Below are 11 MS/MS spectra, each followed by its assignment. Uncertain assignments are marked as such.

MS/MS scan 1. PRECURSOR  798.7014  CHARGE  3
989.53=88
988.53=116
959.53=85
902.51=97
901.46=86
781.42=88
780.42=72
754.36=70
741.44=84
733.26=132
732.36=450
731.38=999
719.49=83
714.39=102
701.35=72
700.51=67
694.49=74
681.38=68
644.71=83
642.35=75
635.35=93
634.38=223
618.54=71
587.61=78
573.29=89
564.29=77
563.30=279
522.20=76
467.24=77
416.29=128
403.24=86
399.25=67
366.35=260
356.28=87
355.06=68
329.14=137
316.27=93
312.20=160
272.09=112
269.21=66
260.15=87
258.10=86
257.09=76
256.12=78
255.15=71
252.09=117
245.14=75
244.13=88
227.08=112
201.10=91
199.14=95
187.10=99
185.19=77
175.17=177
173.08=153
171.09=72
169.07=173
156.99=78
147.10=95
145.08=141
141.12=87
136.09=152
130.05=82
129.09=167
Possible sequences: {"TANSS[+79.9663]PVHFAEGQSGLPAFSPGR": 0.65, "TANS[+79.9663]SPVHFAEGQSGLPAFSPGR": 0.20}
Interpreted peaks for the first candidate:
  175.17 y1
  329.14 y3
  416.29 y4
  563.30 y5
  634.38 y6
  731.38 y7
  366.35 y7++
  901.46 y9
  988.53 y10
  587.61 y12++
  173.08 b2
  312.20 y3-NH3
  399.25 y4-NH3
  714.39 y7-NH3
  269.21 b3-H2O
  145.08 a2
  564.29 y5 13C
  635.35 y6 13C
  732.36 y7 13C
  989.53 y10 13C

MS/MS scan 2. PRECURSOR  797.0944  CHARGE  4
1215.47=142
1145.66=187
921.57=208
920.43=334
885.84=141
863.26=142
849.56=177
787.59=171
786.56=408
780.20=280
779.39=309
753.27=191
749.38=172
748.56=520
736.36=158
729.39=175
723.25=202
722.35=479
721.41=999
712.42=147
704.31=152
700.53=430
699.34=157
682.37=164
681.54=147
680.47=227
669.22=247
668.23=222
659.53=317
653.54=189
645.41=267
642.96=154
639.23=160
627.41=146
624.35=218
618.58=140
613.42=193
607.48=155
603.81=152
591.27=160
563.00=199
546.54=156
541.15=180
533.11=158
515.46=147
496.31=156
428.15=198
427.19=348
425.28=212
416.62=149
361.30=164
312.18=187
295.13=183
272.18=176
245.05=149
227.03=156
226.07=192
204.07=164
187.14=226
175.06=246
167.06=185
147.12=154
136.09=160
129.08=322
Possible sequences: {"EDSSGMHHENQTYPPYS[+79.9663]PQAQPQAIHR": 0.70, "EDSSGMHHENQT[+79.9663]YPPYSPQAQPQAIHR": 0.10, "EDSSGMHHENQTYPPY[+79.9663]SPQAQPQAIHR": 0.05}
Interpreted peaks for the first candidate:
  175.06 y1
  312.18 y2
  425.28 y3
  496.31 y4
  624.35 y5
  721.41 y6
  361.30 y6++
  849.56 y7
  920.43 y8
  1145.66 y10
  245.05 b2
  563.00 b10++
  295.13 y2-NH3
  863.26 b8-H2O
  786.56 y14-H3PO4++ or y13++
  136.09 immonium Y
  722.35 y6 13C
  921.57 y8 13C

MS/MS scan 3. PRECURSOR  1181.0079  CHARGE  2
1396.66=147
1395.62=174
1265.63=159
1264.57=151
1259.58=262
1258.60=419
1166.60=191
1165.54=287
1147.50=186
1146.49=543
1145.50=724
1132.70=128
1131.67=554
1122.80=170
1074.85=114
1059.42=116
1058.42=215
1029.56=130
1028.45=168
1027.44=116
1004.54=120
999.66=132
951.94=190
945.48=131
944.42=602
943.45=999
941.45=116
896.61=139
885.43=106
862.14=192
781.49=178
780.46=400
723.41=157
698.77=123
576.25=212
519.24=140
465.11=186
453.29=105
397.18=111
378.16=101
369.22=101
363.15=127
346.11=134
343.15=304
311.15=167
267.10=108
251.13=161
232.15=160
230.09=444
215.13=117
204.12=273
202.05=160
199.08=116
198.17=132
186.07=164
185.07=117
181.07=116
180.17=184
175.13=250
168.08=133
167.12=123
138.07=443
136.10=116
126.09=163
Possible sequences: no peptide assigned

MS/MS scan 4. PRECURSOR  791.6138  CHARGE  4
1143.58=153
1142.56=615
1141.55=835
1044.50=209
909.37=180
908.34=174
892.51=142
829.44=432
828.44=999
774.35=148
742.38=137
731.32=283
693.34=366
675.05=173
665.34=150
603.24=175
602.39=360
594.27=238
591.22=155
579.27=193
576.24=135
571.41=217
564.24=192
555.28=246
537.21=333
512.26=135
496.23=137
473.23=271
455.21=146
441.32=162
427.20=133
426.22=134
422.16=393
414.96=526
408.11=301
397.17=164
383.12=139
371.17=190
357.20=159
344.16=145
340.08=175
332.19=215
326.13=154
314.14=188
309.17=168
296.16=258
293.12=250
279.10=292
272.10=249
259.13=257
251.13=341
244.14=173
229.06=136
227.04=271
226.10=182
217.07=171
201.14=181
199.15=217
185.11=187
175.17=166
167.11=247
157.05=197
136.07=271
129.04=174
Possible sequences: unknown

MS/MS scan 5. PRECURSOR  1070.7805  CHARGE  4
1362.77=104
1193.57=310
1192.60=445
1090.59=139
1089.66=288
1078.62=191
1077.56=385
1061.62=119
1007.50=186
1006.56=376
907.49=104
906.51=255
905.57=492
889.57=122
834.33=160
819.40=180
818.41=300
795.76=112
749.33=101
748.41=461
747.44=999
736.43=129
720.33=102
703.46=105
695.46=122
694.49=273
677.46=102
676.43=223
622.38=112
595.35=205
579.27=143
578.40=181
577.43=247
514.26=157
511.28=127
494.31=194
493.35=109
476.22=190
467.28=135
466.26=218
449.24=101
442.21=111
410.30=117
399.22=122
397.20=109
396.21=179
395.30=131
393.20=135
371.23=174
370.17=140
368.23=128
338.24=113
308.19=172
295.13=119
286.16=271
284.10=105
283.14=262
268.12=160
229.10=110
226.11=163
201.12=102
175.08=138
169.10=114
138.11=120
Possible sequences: unassigned

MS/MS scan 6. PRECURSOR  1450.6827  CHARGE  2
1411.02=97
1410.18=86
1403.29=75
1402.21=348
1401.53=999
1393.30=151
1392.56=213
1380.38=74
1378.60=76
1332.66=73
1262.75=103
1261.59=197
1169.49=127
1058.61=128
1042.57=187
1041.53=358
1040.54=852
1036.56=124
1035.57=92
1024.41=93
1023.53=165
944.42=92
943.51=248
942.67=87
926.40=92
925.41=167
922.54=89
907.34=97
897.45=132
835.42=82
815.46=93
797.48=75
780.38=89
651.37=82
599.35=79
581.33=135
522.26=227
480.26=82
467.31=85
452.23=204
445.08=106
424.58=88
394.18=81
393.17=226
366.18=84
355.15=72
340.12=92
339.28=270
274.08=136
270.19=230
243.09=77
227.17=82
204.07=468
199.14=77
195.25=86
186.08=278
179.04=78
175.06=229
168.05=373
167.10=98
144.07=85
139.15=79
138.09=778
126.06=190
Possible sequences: unknown

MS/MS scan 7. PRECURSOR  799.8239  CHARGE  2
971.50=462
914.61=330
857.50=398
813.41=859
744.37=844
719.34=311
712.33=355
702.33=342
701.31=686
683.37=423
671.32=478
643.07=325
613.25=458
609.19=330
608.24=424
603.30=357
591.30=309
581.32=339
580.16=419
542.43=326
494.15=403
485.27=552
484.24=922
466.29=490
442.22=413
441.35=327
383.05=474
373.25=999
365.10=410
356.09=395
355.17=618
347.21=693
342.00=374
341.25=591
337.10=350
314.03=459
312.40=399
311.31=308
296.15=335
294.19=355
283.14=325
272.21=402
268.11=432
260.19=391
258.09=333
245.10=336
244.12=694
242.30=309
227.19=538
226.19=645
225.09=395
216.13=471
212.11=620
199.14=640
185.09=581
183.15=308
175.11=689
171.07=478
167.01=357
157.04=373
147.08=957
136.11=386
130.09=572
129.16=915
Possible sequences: {"ESS[+79.9663]DENLMEHSLK": 0.70, "ES[+79.9663]SDENLMEHSLK": 0.30}
Interpreted peaks for the first candidate:
  147.08 y1
  260.19 y2
  347.21 y3
  484.24 y4
  613.25 y5
  744.37 y6
  857.50 y7
  971.50 y8
  608.24 y10++

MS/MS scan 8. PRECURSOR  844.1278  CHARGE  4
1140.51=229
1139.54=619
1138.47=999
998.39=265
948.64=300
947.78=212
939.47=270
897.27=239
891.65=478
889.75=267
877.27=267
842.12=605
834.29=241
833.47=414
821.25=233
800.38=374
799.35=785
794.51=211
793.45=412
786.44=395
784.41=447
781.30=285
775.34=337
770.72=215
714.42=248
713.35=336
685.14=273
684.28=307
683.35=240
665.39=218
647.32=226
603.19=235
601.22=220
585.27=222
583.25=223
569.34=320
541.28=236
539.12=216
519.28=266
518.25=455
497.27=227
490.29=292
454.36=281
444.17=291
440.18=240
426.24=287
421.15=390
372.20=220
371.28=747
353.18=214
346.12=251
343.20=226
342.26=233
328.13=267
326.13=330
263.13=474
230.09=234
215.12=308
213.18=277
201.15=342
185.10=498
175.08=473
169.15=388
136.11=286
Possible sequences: {"EPLPVEQDDDIEVIVDETSDHTEETS[+79.9663]PVR": 0.90, "EPLPVEQDDDIEVIVDETSDHTEET[+79.9663]SPVR": 0.05}
Monoisotopic mass: 3372.4770 Da
Precursor error: +1.5 ppm
Interpreted peaks for the first candidate:
  175.08 y1
  371.28 y3
  897.27 y7
  998.39 y8
  842.12 y14++
  891.65 y15++
  947.78 y16++
  665.39 b6
  793.45 b7
  1138.47 b10
  353.18 y3-H2O
  440.18 y4-H3PO4
  541.28 y5-H3PO4
  799.35 y7-H3PO4
  647.32 b6-H2O
  784.41 y20+++ or y13++
  372.20 y3 13C
  794.51 b7 13C
  800.38 y7-H3PO4 13C
  1139.54 b10 13C

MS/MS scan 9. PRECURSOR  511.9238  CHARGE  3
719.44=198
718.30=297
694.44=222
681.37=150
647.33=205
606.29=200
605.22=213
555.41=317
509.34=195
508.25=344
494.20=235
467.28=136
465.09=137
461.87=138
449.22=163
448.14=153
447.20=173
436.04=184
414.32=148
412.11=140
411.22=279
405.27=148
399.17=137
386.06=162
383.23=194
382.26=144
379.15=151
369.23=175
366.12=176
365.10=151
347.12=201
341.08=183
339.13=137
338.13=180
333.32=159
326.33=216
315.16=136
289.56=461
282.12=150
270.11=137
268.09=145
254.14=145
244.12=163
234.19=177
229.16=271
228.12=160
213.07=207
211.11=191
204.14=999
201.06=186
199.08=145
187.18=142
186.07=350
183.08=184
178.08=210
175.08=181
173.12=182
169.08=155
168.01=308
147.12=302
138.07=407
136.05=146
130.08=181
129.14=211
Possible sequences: {"TET[+79.9663]PPPLASLNVSK": 0.55, "T[+79.9663]ETPPPLASLNVSK": 0.45}
Interpreted peaks for the first candidate:
  147.12 y1
  234.19 y2
  333.32 y3
  447.20 y4
  647.33 y6
  465.09 y9++
  694.44 b13++
  213.07 b2-H2O
  411.22 b4-H3PO4
  508.25 b5-H3PO4
  605.22 b6-H3PO4
  718.30 y7 or b7-H3PO4

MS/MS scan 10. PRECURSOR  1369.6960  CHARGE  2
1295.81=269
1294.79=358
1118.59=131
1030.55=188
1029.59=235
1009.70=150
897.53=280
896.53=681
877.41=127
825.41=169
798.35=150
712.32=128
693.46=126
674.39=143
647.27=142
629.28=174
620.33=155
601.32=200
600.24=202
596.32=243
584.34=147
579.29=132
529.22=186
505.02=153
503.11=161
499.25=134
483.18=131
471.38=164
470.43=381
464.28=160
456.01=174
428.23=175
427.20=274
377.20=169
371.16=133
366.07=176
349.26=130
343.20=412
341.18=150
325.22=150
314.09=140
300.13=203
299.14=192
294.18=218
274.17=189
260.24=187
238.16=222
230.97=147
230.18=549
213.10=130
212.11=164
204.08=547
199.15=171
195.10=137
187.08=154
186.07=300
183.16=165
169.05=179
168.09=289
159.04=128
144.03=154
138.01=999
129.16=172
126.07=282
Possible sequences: none found

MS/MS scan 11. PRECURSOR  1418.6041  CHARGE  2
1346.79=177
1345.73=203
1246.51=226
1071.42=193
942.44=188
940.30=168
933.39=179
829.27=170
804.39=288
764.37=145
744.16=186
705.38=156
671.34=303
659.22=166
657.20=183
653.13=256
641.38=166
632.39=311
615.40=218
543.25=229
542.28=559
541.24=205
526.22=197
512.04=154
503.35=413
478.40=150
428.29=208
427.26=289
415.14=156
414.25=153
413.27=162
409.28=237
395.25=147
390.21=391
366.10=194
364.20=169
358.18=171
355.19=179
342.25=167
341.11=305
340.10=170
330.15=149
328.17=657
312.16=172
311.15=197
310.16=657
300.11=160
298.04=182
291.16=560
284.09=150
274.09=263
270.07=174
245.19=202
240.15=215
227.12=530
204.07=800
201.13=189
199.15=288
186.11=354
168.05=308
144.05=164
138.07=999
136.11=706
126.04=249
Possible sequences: unassigned

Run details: The sample was obtained from Mus musculus. The experiment used Orbitrap Fusion Lumos as its mass spectrometer. The fragment scans are low resolution (about ±0.5 m/z).